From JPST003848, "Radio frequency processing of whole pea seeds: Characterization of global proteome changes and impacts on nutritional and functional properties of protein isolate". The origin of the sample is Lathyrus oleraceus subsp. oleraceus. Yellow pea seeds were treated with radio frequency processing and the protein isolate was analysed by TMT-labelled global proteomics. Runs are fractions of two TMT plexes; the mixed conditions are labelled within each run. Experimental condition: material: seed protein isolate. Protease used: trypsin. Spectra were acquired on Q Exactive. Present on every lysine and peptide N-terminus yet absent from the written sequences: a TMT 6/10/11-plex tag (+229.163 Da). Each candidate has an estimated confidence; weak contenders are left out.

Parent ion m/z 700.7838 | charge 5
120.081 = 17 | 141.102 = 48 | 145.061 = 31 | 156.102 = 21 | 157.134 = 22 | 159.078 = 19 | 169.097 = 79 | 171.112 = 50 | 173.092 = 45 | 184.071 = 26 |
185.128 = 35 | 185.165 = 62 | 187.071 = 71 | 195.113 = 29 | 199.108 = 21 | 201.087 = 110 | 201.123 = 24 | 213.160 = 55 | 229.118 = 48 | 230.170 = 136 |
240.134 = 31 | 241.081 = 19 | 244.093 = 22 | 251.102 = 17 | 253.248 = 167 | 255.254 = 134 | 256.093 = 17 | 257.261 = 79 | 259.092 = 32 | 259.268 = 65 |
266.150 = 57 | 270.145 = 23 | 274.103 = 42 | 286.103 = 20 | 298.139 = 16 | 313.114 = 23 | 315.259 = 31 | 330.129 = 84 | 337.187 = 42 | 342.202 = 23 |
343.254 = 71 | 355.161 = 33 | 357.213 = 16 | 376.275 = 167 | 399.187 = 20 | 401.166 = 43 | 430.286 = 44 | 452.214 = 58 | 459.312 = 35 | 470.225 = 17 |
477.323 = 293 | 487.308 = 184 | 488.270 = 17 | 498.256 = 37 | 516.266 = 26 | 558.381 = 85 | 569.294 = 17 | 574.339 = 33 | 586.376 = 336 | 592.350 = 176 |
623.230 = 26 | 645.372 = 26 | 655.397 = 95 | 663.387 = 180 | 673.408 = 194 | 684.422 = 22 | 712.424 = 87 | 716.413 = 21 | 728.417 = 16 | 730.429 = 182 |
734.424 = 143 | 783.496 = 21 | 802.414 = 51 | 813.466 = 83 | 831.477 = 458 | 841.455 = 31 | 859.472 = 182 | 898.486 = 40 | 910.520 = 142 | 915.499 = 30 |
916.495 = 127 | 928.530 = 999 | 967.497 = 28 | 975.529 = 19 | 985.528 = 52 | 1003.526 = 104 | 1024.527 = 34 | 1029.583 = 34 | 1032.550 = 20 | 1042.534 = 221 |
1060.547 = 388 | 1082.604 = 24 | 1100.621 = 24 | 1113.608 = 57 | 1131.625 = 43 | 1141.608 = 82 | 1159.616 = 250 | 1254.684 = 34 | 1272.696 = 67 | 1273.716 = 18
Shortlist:
1. ISGVSGEGSGVIVESSLVAEEAIATPPAADTK (very high)
Calculated mass: 3498.8711 Da; Precursor mass error: +3.3 ppm; Backbone bonds with an ion: 21 of 31; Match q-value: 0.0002; Species: Pisum sativum; Measured neutral mass: 3498.883 Da
Assignments:
- 141.102: int. PA-CO
- 145.061: int. SG
- 157.134: int. AI-CO
- 159.078: int. GE-CO
- 169.097: int. PA
- 171.112: int. VA
- 173.092: int. AT
- 185.128: int. AI
- 185.165: int. VI-CO
- 187.071: int. GE
- 195.113: int. PP
- 199.108: int. TP
- 201.087: int. AE
- 201.123: int. SL
- 213.160: int. VI
- 229.118: int. VE
- 230.170: whole tag
- 240.134: int. PAA
- 241.081: int. EE-H2O
- 244.093: int. GEG
- 256.093: int. SGE-H2O
- 259.092: int. EE
- 266.150: int. PPA
- 270.145: int. ATP
- 274.103: int. SGE
- 315.259: a1
- 330.129: int. AEE
- 337.187: int. PPAA
- 342.202: int. IVE
- 343.254: b1
- 355.161: int. PAAD
- 357.213: int. SGVI
- 376.275: y1
- 401.166: int. AEEA
- 430.286: b2
- 452.214: int. PPAAD
- 459.312: a3
- 477.323: y2
- 487.308: b3
- 558.381: a4
- 574.339: y3-H2O
- 586.376: b4
- 592.350: y3
- 645.372: y4-H2O
- 655.397: b5-H2O
- 663.387: y4
- 673.408: b5
- 712.424: b6-H2O
- 716.413: y5-H2O
- 730.429: b6
- 734.424: y5
- 813.466: y6-H2O
- 831.477: y6
- 841.455: b7-H2O
- 859.472: b7
- 898.486: b8-H2O
- 910.520: y7-H2O
- 916.495: b8
- 928.530: y7
- 975.529: a9
- 1003.526: b9
- 1029.583: y8
- 1032.550: a10
- 1042.534: b10-H2O
- 1060.547: b10
- 1082.604: y9-H2O
- 1100.621: y9
- 1131.625: a11
- 1141.608: b11-H2O
- 1159.616: b11
- 1254.684: b12-H2O
- 1272.696: b12